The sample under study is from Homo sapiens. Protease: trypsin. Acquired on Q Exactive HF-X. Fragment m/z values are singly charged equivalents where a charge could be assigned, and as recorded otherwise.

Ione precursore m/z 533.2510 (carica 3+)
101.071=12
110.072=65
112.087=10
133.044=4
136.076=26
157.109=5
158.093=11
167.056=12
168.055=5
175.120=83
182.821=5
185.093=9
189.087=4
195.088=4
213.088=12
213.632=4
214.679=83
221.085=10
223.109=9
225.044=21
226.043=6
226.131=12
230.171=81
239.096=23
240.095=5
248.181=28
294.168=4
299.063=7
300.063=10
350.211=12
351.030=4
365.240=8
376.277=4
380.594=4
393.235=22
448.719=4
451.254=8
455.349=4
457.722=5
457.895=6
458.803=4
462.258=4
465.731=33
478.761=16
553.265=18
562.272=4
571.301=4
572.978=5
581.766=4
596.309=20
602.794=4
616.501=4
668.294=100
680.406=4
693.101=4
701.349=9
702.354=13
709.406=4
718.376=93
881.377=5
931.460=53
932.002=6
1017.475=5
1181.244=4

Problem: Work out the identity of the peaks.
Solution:
ion	m/z
y1	175.120
y5	718.376
y7^2	465.731
b1	393.235
b2	553.265
b3	668.294
y1-H2O	157.109
y1-NH3	158.093
y3-NH3	451.254
y3-NH3^2	226.131
y5-NH3	701.349
a1	365.240
DP-CO internal	185.093
DP internal	213.088
HR internal	294.168
Imm-H	110.072
Imm-R-NH3	112.087
Imm-C(cam)	133.044
Imm-Y	136.076
tag ion	230.171

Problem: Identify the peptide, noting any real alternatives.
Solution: {"[TMT6plex]-YC[Carbamidomethyl]DPDSYHRR": 0.98}

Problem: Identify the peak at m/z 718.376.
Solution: That peak, m/z 718.376, is y5: the last 5 residues (SYHRR), charge 1+.

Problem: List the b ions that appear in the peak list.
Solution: b1, b2 and b3.

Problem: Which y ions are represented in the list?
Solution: y1, y5 and y7.